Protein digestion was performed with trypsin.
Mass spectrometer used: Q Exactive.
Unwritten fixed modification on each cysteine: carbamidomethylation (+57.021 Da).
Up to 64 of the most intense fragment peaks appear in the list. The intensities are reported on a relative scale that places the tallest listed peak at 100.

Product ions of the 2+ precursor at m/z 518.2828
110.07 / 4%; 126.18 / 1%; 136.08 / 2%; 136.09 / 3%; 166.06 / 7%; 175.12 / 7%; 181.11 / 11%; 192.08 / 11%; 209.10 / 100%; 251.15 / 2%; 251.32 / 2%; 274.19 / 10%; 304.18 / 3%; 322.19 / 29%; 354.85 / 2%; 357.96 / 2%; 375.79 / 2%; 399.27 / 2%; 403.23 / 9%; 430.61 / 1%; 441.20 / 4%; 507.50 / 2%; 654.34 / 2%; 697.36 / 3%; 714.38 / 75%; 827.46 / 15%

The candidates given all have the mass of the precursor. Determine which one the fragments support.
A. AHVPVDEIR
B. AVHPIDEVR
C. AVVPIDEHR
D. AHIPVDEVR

D (AHIPVDEVR). The b and y ions that match come to 3 for A, 3 for B, 1 for C and 7 for D.

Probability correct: 99%
Interpreted peaks: {"110.07": "H immonium", "175.12": "y(1)", "181.11": "a(2)", "209.10": "b(2)", "251.15": "internal HI", "274.19": "y(2)", "304.18": "b(3)-H2O", "322.19": "b(3)", "403.23": "y(3)", "441.20": "internal PVDE", "714.38": "y(6)", "827.46": "y(7)"}